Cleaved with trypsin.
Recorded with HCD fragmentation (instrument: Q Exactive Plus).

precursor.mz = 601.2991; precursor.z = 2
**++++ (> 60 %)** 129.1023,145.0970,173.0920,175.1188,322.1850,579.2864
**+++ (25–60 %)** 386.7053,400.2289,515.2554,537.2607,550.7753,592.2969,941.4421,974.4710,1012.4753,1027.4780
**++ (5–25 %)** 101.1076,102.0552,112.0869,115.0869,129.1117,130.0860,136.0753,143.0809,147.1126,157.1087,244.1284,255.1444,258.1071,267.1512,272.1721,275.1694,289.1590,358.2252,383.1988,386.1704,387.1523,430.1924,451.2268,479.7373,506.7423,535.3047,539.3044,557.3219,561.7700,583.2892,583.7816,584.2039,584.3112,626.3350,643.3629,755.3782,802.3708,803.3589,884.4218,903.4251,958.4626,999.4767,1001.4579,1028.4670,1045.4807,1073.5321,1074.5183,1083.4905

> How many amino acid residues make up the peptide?
Length: 11 residues.

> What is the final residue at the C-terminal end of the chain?
R (arginine).

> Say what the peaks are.
imm E	102.0552
imm R-NH3	112.0869
internal AA-CO	115.0869
imm R	129.1117
internal AA	143.0809
a_2	145.0970
y_1-H2O	157.1087
b_2	173.0920
y_1	175.1188
b_3	244.1284
internal AGE	258.1071
y_5++	322.1850
y_3-NH3	383.1988
y_6++	386.7053
internal AGEE	387.1523
y_3	400.2289
b_5	430.1924
y_7++	451.2268
y_8++	479.7373
y_9-NH3++	506.7423
y_9++	515.2554
y_4-NH3	539.3044
y_10++	550.7753
precursor-H2O++	592.2969
y_5-NH3	626.3350
y_5	643.3629
y_6-NH3	755.3782
b_8	802.3708
y_7-NH3	884.4218
y_8-NH3	941.4421
y_8	958.4626
a_10	999.4767
y_9-NH3	1012.4753
b_10	1027.4780

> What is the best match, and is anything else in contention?
TAAGEESRPQR
Confidence in the match: high

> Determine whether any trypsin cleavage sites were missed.
Count: 0.